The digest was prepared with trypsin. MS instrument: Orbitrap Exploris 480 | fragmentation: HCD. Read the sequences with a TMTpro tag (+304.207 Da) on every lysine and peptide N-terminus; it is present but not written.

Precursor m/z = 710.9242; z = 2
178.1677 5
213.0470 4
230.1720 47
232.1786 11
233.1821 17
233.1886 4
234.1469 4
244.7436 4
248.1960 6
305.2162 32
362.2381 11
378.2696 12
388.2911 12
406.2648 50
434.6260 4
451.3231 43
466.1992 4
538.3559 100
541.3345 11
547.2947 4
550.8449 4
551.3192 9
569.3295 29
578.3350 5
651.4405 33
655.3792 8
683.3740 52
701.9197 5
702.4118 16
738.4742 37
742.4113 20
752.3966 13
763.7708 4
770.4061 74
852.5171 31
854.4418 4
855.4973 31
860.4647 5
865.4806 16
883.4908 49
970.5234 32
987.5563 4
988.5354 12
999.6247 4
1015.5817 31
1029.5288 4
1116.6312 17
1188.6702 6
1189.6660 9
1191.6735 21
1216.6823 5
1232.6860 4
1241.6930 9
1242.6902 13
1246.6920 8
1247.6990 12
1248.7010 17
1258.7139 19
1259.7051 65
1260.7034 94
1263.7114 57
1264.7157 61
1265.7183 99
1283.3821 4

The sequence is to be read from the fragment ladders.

Precursor m/z 710.9242 at 2+ works out to 1419.834 Da neutral mass.

The y-ion series, read from the C-terminus, with a start of 19.018 (water plus a proton):
y1 451.3231: +432.3053 = K(+304.21)
y2 538.3559: +87.0328 = S
y3 651.4405: +113.0846 = L/I
y4 738.4742: +87.0337 = S
y5 852.5171: +114.0429 = N
y6 1015.5817: +163.0646 = Y
Spacing between the final y ion and MH+: 405.26 = T with the terminal +304.21

b ions: N-terminus first, starting mass one proton (1.007):
b1 406.2648: +405.2575 = T with the terminal +304.21
b2 569.3295: +163.0647 = Y
b3 683.3740: +114.0445 = N
b4 770.4061: +87.0321 = S
b5 883.4908: +113.0847 = L/I
b6 970.5234: +87.0326 = S
What remains between the final b ion and the whole peptide (MH+, less water)? 432.31 = K(+304.21)

TYNSISK matches; calculated mass 1419.822 Da. Caveat: nothing in these steps tells L from I.

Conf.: 0.99
Peak labels: 538.3559 [y2], 770.4061 [b4], 683.3740 [b3], 406.2648 [b1], 883.4908 [b5], 451.3231 [y1], 738.4742 [y4], 651.4405 [y3], 970.5234 [b6], 305.2162 [tag ion], 1015.5817 [y6], 852.5171 [y5], 855.4973 [a5], 569.3295 [b2], 742.4113 [a4], 865.4806 [b5-H2O], 702.4118 [precursor-NH3^2], 752.3966 [b4-H2O], 378.2696 [a1], 541.3345 [a2], 551.3192 [b2-H2O], 655.3792 [a3], 701.9197 [precursor-H2O^2]